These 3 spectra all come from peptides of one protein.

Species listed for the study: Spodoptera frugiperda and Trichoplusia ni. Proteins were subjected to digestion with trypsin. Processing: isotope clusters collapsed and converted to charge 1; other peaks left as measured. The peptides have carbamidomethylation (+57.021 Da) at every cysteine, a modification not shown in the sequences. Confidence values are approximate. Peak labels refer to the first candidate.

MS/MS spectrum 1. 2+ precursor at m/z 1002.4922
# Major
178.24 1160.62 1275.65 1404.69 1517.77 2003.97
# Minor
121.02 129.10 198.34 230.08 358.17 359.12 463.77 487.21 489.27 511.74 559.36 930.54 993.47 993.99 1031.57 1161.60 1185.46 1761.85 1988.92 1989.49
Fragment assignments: y5+ = 559.36, y8+ +ELE = 930.54, y9+ +T = 1031.57, y10+ +E = 1160.62, y11+ +D = 1275.65, y12+ +E = 1404.69, y13+ +I = 1517.77, y15+ +DE = 1761.85, b3+ +KND = 358.17, b4+ +E = 487.21, prec-H2O++ = 993.47, prec-NH3++ = 993.99, prec+ = 2003.97, internal ND = 230.08, internal NDE = 359.12
Top hit: KNDEIEDETELESAIIR [very strong, 99%]

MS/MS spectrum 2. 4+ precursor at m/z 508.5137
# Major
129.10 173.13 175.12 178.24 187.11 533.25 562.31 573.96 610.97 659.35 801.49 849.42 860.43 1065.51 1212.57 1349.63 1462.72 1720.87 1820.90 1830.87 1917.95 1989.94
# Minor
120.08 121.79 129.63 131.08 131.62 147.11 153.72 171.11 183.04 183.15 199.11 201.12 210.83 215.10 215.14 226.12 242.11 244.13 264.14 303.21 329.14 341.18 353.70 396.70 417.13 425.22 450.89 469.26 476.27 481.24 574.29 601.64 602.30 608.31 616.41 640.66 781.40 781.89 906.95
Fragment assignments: y1+ +R = 175.12, y2+ +K = 303.21, y4+ +QM = 562.31, y6++ +TE = 396.70, y7+ +G = 849.42, y7++ = 425.22, y9+ +SE = 1065.51, y9++ = 533.25, y10+ +F = 1212.57, y11+ +H = 1349.63, y12+ +L = 1462.72, y13++ +V = 781.40, y15++ +GT = 860.43, y15+++ = 573.96, y16+ +T = 1820.90, y17+ +P = 1917.95, a2+ = 183.15, internal PT-CO = 171.11, internal TV-CO = 173.13, internal PT = 199.11, internal TV = 201.12, Imm-F = 120.08
Top hit: LPTGTVLHFSEGTEQMKR [very strong, 99%]

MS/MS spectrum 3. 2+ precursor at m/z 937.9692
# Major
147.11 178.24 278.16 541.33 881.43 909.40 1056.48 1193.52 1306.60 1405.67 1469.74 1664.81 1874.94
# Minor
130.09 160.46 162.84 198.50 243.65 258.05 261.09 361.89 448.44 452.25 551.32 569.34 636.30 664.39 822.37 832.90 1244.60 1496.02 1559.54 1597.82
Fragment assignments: y1+ +K = 147.11, y2+ +M = 278.16, y5+ +TEQ = 636.30, y7+ +EG = 822.37, y8+ +S = 909.40, y9+ +F = 1056.48, y10+ +H = 1193.52, y11+ +L = 1306.60, y12+ +V = 1405.67, y15+ +TGT = 1664.81, y15++ = 832.90, y16++ +P = 881.43, b6+ = 569.34, b14+ = 1469.74, b15+ +Q = 1597.82, y1-NH3+ = 130.09, b5-H2O+ = 452.25, b6-H2O+ = 551.32, a6+ = 541.33, prec+ = 1874.94
Top hit: LPTGTVLHFSEGTEQMK [very strong, 99%]

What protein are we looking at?
La protein homolog (LOC113506909, A0A7E5WXI8, Trichoplusia ni).

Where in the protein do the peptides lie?
KNDEIEDETELESAIIR (17-33), LPTGTVLHFSEGTEQMK (241-257), LPTGTVLHFSEGTEQMKR (241-258).

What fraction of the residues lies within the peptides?
35 of 378 amino acid residues (9%).